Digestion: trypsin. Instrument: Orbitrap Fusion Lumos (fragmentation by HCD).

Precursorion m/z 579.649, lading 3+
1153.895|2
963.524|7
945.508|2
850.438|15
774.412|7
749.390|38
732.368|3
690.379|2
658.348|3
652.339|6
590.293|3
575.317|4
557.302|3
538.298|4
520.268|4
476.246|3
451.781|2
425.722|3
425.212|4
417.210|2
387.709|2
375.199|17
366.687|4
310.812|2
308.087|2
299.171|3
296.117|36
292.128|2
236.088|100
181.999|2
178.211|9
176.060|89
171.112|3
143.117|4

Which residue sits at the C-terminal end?
Arginine (R)

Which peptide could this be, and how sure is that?
VAQAGYLAITPNLYSR (0.99)

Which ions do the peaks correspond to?
425.212 is y3 +YSR; 538.298 is y4 +L; 652.339 is y5 +N; 749.390 is y6 +P; 375.199 is y6++; 850.438 is y7 +T; 425.722 is y7++; 963.524 is y8 +I; 171.112 is b2 +VA; 299.171 is b3 +Q; 590.293 is b6 +AGY; 774.412 is b8 +LA; 732.368 is y6-NH3; 366.687 is y6-NH3++; 417.210 is y7-NH3++; 945.508 is y8-H2O; 143.117 is a2; 292.128 is int(AGY)

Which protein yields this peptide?
Dienelactone hydrolase (MSMEI_2383, I7G6M0), residues 48 to 63.